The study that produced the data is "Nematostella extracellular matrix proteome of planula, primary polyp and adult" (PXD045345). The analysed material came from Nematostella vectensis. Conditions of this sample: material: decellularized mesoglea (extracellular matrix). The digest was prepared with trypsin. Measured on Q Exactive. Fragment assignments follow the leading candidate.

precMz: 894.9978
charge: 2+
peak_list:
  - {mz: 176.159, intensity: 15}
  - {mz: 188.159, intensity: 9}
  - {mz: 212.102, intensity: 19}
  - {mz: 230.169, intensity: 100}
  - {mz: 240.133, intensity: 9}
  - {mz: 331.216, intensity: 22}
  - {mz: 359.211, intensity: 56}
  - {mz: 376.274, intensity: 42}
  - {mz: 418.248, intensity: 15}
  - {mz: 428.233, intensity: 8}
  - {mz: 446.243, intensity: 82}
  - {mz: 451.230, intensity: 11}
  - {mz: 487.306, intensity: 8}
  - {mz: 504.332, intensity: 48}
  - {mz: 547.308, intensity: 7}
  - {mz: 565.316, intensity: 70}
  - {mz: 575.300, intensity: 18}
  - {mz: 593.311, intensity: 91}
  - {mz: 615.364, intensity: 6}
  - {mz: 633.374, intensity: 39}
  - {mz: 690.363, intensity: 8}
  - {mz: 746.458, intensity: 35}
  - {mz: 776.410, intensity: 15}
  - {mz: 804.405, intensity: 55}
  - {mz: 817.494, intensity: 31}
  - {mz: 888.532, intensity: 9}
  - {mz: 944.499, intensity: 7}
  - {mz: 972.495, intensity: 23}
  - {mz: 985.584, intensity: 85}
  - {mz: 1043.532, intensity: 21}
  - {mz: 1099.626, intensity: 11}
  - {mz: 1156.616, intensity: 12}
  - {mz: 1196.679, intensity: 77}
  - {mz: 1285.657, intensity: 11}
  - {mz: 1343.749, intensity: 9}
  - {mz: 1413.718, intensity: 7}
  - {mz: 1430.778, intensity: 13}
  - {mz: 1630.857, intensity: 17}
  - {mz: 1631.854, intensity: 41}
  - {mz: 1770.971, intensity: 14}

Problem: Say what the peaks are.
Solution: 376.274 is y(1)+ +K(tmt), 504.332 is y(2)+ +Q, 633.374 is y(3)+ +E, 746.458 is y(4)+ +L, 817.494 is y(5)+ +A, 888.532 is y(6)+ +A, 985.584 is y(7)+ +P, 1099.626 is y(8)+ +N, 1196.679 is y(9)+ +P, 1343.749 is y(10)+ +F, 1430.778 is y(11)+ +S, 359.211 is b(1)+ +(tmt)-E, 446.243 is b(2)+ +S, 593.311 is b(3)+ +F, 690.363 is b(4)+ +P, 804.405 is b(5)+ +N, 972.495 is b(7)+ +PA, 1043.532 is b(8)+ +A, 1156.616 is b(9)+ +L, 1285.657 is b(10)+ +E, 1413.718 is b(11)+ +Q, 487.306 is y(2)-NH3+, 615.364 is y(3)-H2O+, 428.233 is b(2)-H2O+, 575.300 is b(3)-H2O+, 331.216 is a(1)+, 418.248 is a(2)+, 565.316 is a(3)+, 776.410 is a(5)+, 944.499 is a(7)+, 212.102 is int(PN), 240.133 is int(PAA), 451.230 is int(PNPAA), 230.169 is cleaved tag

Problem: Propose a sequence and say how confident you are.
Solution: (tmt)-ESFPNPAALEQK(tmt) [99%]

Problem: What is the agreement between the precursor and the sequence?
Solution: By calculation the m/z is 894.9984, which means an error of -0.7 ppm.